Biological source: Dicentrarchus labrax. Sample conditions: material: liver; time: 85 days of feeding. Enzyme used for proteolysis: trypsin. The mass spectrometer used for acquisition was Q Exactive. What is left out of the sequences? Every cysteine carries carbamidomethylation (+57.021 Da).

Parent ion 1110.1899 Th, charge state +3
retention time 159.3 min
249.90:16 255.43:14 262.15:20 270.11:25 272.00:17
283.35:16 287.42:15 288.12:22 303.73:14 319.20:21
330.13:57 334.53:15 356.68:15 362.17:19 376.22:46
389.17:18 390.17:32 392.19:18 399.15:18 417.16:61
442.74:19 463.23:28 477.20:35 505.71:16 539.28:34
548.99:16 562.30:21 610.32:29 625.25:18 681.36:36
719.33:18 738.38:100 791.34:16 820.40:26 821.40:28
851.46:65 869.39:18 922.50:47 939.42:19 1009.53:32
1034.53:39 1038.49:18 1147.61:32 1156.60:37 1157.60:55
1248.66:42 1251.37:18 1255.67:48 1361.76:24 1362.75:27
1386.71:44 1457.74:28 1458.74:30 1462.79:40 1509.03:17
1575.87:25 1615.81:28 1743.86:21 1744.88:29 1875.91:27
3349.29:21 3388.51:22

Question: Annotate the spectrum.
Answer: {"319.20": "y3", "376.22": "y4", "539.28": "y5", "610.32": "y6", "681.36": "y7", "738.38": "y8", "851.46": "y9", "922.50": "y10", "1009.53": "y11", "1156.60": "y12", "1255.67": "y13", "1386.71": "y14", "1457.74": "y15", "1615.81": "y17", "1743.86": "y19", "330.13": "b3", "417.16": "b4", "399.15": "b4-H2O", "625.25": "b6-H2O", "389.17": "a4", "270.11": "int AES-H2O", "288.12": "int AES", "390.17": "int PEY", "392.19": "int PFF", "463.23": "int PFFA", "477.20": "int SPEY", "562.30": "int PFFAV", "1458.74": "y15 13C", "1744.88": "y19 13C"}

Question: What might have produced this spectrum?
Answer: (ac)-SAESPEYSPFFAVMGASAAMVFSALGAAYGTAK
Confidence: 99%

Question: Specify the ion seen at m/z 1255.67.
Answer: m/z 1255.67 represents y13, namely the last 13 residues (VFSALGAAYGTAK), charge 1+.

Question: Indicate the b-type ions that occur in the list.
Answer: b3 and b4.

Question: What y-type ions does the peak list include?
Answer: y3, y4, y5, y6, y7, y8, y9, y10, y11, y12, y13, y14, y15, y17 and y19.

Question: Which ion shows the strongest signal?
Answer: Ion: y8. m/z: 738.38. Corresponds to the last 8 residues (GAAYGTAK), charge 1+.